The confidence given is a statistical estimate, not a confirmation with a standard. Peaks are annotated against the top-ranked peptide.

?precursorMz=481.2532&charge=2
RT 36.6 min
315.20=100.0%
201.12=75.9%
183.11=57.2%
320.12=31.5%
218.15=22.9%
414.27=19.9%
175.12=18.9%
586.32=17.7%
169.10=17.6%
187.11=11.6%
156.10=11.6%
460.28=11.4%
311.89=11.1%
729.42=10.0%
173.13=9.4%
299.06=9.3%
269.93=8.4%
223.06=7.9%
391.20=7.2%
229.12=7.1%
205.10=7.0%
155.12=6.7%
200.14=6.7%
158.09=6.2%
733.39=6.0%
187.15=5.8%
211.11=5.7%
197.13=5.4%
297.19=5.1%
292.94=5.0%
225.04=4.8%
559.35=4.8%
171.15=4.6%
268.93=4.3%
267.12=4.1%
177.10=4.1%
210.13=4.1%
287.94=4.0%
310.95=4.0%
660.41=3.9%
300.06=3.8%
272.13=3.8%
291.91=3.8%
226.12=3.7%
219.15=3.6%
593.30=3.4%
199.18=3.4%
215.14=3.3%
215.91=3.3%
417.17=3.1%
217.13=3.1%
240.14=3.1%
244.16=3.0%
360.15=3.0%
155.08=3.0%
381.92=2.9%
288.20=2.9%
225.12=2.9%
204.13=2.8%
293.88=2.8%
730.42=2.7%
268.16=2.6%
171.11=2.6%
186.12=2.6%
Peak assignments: y2 218.15 | y3 315.20 | y4 414.27 | y6 586.32 | y7 733.39 | b2 229.12 | y2-H2O 200.14 | y3-H2O 297.19 | b2-H2O 211.11 | a2 201.12 | VPA internal 268.16 | GDV internal 272.13 | FGD internal 320.12
Peptide candidates:
1. EVFGDVPAK [0.99]
Modified residues: none; Calculated monoisotopic mass: 960.4916 Da; Explained intensity: 47%; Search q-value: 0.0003; From protein: 17-beta-hydroxysteroid dehydrogenase type 1 (HSD17B1, P14061); Neutral mass: 960.492 Da

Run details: This sample is of Homo sapiens origin. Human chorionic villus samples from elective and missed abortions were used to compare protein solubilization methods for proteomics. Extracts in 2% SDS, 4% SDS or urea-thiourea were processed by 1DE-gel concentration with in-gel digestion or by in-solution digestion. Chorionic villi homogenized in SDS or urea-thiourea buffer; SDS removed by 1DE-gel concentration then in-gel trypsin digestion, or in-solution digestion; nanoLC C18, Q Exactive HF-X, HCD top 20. Conditions of this sample: material: chorionic villus. Digested with trypsin.